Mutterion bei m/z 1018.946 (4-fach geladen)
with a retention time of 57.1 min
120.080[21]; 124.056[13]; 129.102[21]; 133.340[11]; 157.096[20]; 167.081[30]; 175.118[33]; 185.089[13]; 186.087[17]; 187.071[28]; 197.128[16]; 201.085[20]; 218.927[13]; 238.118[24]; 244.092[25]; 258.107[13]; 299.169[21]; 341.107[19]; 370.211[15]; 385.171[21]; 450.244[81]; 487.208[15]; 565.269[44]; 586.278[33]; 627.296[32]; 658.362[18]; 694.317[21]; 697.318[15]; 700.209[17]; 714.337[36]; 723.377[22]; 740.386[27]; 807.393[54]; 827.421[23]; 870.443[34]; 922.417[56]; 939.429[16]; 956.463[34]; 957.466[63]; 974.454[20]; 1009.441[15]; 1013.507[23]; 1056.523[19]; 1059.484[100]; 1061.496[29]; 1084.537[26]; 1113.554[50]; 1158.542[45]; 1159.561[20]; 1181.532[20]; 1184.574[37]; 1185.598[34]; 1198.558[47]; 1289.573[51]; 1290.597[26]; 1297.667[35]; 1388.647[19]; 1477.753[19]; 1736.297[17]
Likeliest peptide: KNEDVQLEGANPSAEGGDEDAGGEGEEVMVHDIEDQFR, probability 99%
Elemental formula: C166H254N48O70S; Calculated monoisotopic mass: 4071.7512 Da; Intensity explained: 60%; Bonds covered: 18 of 37; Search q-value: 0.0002; Observed mass: 4071.755 Da
Marked peaks: 120.08 = imm. F, 157.10 = int PS-28, 167.08 = int PS-18, 175.12 = y1, 185.09 = int PS, 186.09 = int AN, 187.07 = int EG, 201.09 = int AE, 244.09 = int NE, 258.11 = int EGA, 385.17 = int PSAE, 450.24 = y3, 487.21 = b4, 565.27 = y4, 586.28 = b5, 694.32 = y5, 697.32 = b6-17, 714.34 = b6, 807.39 = y6, 827.42 = b7, 922.42 = y7, 939.43 = b8-17, 956.46 = b8, 1009.44 = y18^2+, 1056.52 = a10, 1059.48 = y8, 1084.54 = b10, 1158.54 = y9, 1181.53 = b11-17, 1198.56 = b11, 1289.57 = y10, 1388.65 = y11

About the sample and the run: Recorded for this sample: material: conidial surface peptides (trypsin shaving); medium: potato dextrose agar. Peptides were produced with trypsin as the protease. Spectra from Q Exactive HF.